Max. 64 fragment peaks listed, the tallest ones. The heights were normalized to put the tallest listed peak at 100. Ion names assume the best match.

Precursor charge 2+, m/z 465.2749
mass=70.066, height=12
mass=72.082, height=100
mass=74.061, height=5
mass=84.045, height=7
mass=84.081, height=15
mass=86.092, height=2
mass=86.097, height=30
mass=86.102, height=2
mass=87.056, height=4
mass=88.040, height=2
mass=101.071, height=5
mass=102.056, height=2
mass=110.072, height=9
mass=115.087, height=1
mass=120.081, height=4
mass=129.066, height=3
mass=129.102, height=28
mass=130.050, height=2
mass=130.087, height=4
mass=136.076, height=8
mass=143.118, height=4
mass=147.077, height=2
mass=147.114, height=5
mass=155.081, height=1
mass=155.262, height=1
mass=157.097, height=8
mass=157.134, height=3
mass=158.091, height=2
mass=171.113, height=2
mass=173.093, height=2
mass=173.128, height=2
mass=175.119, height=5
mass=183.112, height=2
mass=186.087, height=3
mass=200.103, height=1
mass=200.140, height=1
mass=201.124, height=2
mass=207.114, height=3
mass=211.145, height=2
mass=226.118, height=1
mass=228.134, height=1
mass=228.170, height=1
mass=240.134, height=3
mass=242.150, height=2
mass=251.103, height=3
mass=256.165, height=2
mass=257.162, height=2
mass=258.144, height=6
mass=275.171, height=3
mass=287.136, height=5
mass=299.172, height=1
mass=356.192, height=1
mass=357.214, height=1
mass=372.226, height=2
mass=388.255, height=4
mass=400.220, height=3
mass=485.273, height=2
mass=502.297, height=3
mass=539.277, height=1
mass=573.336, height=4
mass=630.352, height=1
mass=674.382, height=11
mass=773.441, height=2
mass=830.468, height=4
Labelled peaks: y1 +K = 147.114 | y2 +Q = 275.171 | y3 +L = 388.255 | y4 +N = 502.297 | y5 +A = 573.336 | y6 +T = 674.382 | y8 +GV = 830.468 | b2 +VG = 157.097 | b3 +V = 256.165 | b4 +T = 357.214 | y1-NH3 = 130.087 | y2-H2O = 257.162 | y2-NH3 = 258.144 | y4-NH3 = 485.273 | a2 = 129.102 | a3 = 228.170 | TA-H2O internal = 155.081 | AN-CO internal = 158.091 | TA internal = 173.093 | VT-CO internal = 173.128 | VT-H2O internal = 183.112 | AN internal = 186.087 | NL-CO internal = 200.140 | VT internal = 201.124 | NL internal = 228.134 | LQ internal = 242.150 | TAN internal = 287.136 | ANL internal = 299.172 | NLQ internal = 356.192 | TANL internal = 400.220 | immonium V = 72.082 | immonium T = 74.061 | immonium Q-NH3 = 84.045 | immonium K-NH3 = 84.081 | immonium L/I = 86.097 | immonium N = 87.056 | immonium Q = 101.071
Best hit: VGVTANLQK
Certainty: almost certain, 99%
Next best: none in contention
Modified residues: none | Theoretical neutral mass: 928.5342 Da | Precursor mass error: +1.1 ppm | Intensity explained: 77% | Cleavages seen: 8 of 8 | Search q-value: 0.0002 | Residues the ladder does not order: none

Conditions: Proteins were digested with trypsin. Precursors were fragmented using HCD; instrument: Q Exactive.